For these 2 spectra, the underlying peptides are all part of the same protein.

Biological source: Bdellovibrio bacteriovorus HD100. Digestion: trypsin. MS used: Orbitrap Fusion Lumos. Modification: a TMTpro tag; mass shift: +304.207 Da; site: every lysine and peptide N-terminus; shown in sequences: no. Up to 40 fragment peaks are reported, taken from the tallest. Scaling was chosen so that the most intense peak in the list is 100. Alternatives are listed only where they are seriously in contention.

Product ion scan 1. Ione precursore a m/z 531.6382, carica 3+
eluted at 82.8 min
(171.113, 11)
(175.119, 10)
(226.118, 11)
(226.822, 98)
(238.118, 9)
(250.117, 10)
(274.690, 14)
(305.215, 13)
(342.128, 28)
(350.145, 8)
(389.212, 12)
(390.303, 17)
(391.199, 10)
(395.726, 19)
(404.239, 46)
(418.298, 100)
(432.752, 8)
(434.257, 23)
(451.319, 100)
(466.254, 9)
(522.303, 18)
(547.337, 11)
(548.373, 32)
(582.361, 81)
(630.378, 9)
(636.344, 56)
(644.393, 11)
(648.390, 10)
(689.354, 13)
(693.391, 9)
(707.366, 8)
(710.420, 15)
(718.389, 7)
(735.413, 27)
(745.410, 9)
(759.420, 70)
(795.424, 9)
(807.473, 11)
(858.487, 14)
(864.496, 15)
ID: LPEDVVNYIAR (very strong, 99%)
Interpreted peaks: [(175.12, "y(1)"), (522.30, "y(4)"), (636.34, "y(5)"), (735.41, "y(6)"), (418.30, "b(1)"), (644.39, "b(3)"), (759.42, "b(4)"), (858.49, "b(5)"), (718.39, "y(6)-NH3"), (466.25, "y(8)-H2O²⁺"), (390.30, "a(1)"), (342.13, "int. PED"), (391.20, "int. NYI"), (305.22, "cleaved tag")]

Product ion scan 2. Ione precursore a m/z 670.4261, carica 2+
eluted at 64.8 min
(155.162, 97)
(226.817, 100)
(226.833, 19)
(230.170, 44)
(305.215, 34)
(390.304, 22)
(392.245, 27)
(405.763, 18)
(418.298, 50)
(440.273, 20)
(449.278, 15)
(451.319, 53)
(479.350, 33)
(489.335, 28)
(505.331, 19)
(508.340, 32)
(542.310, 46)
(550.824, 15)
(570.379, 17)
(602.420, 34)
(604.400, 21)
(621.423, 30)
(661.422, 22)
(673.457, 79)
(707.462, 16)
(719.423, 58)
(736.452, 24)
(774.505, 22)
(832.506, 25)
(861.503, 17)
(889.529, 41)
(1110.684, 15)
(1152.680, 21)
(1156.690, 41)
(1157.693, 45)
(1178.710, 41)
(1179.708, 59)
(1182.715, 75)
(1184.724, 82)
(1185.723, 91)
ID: SLVDIGK (very strong, 99%)
Interpreted peaks: [(451.32, "y(1)"), (508.34, "y(2)"), (621.42, "y(3)"), (736.45, "y(4)"), (392.25, "b(1)"), (505.33, "b(2)"), (604.40, "b(3)"), (719.42, "b(4)"), (832.51, "b(5)"), (889.53, "b(6)"), (661.42, "parent-H2O²⁺"), (305.22, "cleaved tag")]

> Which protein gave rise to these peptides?
Chromosomal replication initiator protein DnaA (dnaA, Q6MRS1).

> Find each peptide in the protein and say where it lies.
LPEDVVNYIAR (319-329), SLVDIGK (421-427).

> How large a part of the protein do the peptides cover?
18 out of 471 residues (4%).